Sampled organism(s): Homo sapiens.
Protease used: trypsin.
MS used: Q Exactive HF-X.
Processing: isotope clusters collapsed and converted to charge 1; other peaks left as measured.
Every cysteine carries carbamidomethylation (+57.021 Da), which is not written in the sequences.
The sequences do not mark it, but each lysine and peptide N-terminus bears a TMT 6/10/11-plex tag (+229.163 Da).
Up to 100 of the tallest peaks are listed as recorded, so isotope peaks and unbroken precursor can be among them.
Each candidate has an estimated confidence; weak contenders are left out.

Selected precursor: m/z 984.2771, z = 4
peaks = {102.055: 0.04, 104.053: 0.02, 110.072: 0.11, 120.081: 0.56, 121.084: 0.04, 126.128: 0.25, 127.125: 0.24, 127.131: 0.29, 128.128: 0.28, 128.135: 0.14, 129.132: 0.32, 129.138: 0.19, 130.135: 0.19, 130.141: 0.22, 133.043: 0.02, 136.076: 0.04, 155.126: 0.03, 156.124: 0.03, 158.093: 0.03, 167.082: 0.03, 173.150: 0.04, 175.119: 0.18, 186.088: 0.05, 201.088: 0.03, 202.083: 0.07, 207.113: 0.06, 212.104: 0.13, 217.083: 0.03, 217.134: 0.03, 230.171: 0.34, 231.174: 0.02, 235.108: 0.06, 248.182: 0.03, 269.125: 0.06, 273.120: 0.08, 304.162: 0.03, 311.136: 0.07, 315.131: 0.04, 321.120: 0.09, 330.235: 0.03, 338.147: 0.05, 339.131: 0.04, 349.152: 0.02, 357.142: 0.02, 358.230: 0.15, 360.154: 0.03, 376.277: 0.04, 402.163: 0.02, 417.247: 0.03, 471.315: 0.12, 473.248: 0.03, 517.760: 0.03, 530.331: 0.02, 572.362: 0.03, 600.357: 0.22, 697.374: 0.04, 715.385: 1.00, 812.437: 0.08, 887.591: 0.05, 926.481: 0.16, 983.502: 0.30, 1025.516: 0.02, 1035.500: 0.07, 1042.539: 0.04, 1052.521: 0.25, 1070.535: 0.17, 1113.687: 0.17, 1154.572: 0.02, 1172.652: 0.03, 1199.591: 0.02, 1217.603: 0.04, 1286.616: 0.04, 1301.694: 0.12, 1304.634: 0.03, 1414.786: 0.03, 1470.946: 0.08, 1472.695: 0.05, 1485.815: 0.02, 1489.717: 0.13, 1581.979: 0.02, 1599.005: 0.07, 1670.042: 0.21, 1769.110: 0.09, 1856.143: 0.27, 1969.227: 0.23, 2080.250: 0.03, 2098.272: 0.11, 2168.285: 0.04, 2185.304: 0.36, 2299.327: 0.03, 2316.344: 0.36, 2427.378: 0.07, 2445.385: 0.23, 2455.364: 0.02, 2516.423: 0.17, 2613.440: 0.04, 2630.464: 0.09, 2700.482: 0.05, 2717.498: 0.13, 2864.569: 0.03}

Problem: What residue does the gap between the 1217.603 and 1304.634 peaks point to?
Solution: The gap equals 87.031 and corresponds to serine (S), which has a residue mass of 87.032.

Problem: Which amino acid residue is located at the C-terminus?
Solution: It is arginine (R).

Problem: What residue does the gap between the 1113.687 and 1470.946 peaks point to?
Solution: The step is 357.259; lysine (K) with a TMT 6/10/11-plex tag has residue mass 357.258 and matches it.

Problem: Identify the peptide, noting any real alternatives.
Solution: QLEDPNGSFSNAEMSELSVAQKPEKLLER, 99%

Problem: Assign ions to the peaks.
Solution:
102.055 imm. E
104.053 imm. M
120.081 imm. F
121.084 imm. F+i
126.128 reporter
127.125 reporter
127.131 reporter
128.128 reporter
128.135 reporter
129.132 reporter
129.138 reporter
130.135 reporter
130.141 reporter
158.093 y1-NH3
175.119 y1
186.088 NA internal
201.088 AE internal
202.083 SN internal
207.113 SF-CO internal
212.104 PN internal
217.083 SE internal
230.171 tag ion
231.174 tag ion+i
235.108 SF internal
269.125 PNG internal
273.120 SNA internal
304.162 y2
315.131 NAE internal
330.235 a1
349.152 FSN internal
358.230 b1
402.163 SNAE internal
417.247 y3
471.315 b2
530.331 y4
572.362 a3
600.357 b3
697.374 b4-H2O
715.385 b4
812.437 b5
887.591 y5
926.481 b6
1042.539 a8
1052.521 b8-H2O
1070.535 b8
1113.687 y7
1199.591 b9-H2O
1217.603 b9
1286.616 b10-H2O
1304.634 b10
1470.946 y8
1472.695 b12-NH3
1489.717 b12
1581.979 y9-NH3
1599.005 y9
1670.042 y10
1769.110 y11
1856.143 y12
1969.227 y13
2080.250 y14-H2O
2098.272 y14
2168.285 y15-NH3
2185.304 y15
2299.327 y16-NH3
2316.344 y16
2427.378 y17-H2O
2445.385 y17
2516.423 y18
2613.440 y19-NH3
2630.464 y19
2700.482 y20-NH3
2717.498 y20
2864.569 y21